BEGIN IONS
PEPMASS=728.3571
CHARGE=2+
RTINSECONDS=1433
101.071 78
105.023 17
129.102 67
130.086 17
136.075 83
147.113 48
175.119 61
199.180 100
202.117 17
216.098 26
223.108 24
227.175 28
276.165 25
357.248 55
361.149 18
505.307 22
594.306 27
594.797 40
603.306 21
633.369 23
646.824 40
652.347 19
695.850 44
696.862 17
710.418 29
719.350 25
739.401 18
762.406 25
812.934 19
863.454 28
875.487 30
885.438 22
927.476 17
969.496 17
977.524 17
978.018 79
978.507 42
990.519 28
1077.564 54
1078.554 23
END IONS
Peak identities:
136.075	imm(Y)
101.071	imm(Q)
175.119	y1
594.797	y10-NH3++
646.824	y11++
875.487	y7
990.519	y8
594.306	y10-H2O++
719.350	prec-H2O++
762.406	y6
276.165	y2
223.108	a2
633.369	y5
505.307	y4
603.306	y10++
361.149	b3-H2O
Leading candidate: YSQSDLEQTKTR (confidence 99%)
Modifications: none | Explained intensity: 41% | Cleavages seen: 9 of 11 | Protein match: Structural maintenance of chromosomes protein 1A (SMC1A, Q14683) | Protein's organism: Homo sapiens | Precursor neutral mass: 1454.700 Da

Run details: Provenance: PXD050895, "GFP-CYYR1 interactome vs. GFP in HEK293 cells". Source organism: Homo sapiens. Sample conditions: strain: HEK293; material: cell lysate; extract: GFP-Trap affinity pull-down. Proteins were subjected to digestion with trypsin. Fragmentation was carried out by HCD, with Q Exactive HF-X as the instrument.